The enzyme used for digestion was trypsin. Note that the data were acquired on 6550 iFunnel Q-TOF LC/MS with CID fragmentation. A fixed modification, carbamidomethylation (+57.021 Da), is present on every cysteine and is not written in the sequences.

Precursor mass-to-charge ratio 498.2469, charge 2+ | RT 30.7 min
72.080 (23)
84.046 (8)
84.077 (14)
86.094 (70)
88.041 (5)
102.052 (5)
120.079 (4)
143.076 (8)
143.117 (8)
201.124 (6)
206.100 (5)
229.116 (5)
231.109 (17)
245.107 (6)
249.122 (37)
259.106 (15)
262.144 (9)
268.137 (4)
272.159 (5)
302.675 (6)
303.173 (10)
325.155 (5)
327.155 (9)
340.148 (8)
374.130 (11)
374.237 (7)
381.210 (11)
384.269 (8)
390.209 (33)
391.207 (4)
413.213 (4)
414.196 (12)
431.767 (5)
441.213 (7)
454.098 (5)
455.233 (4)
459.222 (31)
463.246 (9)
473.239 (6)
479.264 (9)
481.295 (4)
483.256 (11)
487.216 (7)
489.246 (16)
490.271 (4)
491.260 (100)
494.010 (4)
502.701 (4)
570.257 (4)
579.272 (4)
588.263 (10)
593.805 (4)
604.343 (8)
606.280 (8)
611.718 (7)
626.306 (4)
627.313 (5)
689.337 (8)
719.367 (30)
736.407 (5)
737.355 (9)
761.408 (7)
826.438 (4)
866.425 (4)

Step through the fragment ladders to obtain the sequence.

The precursor ion at m/z 498.2469 carries charge 2+, so its neutral mass is 994.479 Da.

y series read C-terminus first; origin at water plus a proton (19.018):
y2 303.173: +284.155 = a gap consistent with Q + R
y3 390.209: +87.036 = S
y4 491.260: +101.051 = T
y5 604.343: +113.083 = L/I
y6 719.367: +115.024 = D
y7 866.425: +147.058 = F
End of the y ladder to MH+: 129.06 = E

What the steps support is EFDLTS<284.155>; they leave the rest open. Any L could be I.

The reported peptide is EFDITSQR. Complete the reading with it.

QR accounts for the 284.155 gap (calc. 284.160).
Its calculated mass is 994.472 Da, and the precursor gives 994.479.

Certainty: 90%
Labelled peaks: 303.173 = y2 | 390.209 = y3 | 491.260 = y4 | 604.343 = y5 | 302.675 = y5++ | 719.367 = y6 | 866.425 = y7 | 606.280 = b5 | 473.239 = y4-H2O | 259.106 = b2-H2O | 374.130 = b3-H2O | 487.216 = b4-H2O | 588.263 = b5-H2O | 249.122 = a2 | 489.246 = precursor-H2O++ | 201.124 = int DI-CO | 229.116 = int DI | 86.094 = L/I immonium | 88.041 = D immonium | 120.079 = F immonium